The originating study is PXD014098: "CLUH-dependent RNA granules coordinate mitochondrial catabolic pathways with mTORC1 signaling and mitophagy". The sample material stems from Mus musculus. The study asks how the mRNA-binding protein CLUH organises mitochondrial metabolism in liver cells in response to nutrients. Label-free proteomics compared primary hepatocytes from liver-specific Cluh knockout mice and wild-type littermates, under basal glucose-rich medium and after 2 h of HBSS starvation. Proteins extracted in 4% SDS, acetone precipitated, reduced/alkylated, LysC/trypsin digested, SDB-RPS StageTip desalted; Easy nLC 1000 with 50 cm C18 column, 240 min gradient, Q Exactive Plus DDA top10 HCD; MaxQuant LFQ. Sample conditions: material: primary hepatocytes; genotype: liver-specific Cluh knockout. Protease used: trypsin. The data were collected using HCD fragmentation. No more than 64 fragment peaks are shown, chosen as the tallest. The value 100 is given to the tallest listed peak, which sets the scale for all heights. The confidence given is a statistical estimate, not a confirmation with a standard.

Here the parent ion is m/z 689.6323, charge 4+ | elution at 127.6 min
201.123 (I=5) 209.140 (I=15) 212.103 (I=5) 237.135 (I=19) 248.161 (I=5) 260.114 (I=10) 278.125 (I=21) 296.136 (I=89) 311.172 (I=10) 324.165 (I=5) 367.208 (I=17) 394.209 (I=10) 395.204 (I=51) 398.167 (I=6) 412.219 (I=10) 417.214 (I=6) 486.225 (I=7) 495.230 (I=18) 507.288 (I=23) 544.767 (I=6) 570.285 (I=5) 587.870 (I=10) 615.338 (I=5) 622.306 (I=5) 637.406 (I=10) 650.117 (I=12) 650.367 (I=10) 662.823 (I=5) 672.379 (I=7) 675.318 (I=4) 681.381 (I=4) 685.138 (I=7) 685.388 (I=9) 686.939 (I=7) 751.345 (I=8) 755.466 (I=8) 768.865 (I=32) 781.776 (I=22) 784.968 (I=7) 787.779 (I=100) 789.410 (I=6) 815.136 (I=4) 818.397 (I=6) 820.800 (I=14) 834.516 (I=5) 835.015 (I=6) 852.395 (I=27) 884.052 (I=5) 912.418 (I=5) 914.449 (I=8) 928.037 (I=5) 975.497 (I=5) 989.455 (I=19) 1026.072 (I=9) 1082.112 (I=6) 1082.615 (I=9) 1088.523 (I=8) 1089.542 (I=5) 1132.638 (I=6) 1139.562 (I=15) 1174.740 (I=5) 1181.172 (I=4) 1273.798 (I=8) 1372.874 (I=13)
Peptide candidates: {"ASHVPTLQVLRPGLVVVHTEDGTTTK": "90%"}
Theoretical neutral mass: 2754.5028 Da
Matched intensity: 62%
Bond coverage: 12 of 25
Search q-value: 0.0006
Protein's organism: Mus musculus
Cleavage: one end was not made by the enzyme
What each peak is: internal HV-CO 209.140 | internal HV 237.135 | y2 248.161 | b3-H2O 278.125 | b3 296.136 | internal SHV 324.165 | a4 367.208 | b4 395.204 | y9-H2O 2+ 486.225 | y9 2+ 495.230 | y10 2+ 544.767 | y6 622.306 | y24 4+ 650.117 | y24 4+ isotope 650.367 | precursor-H2O 4+ 685.138 | precursor-H2O 4+ isotope 685.388 | y7 751.345 | b15 2+ 784.968 | y22 3+ 787.779 | y23 3+ 820.800 | y8 852.395 | y9 989.455 | y20 2+ 1082.112 | y20 2+ isotope 1082.615 | y10 1088.523 | y21 2+ 1132.638 | y22 2+ 1181.172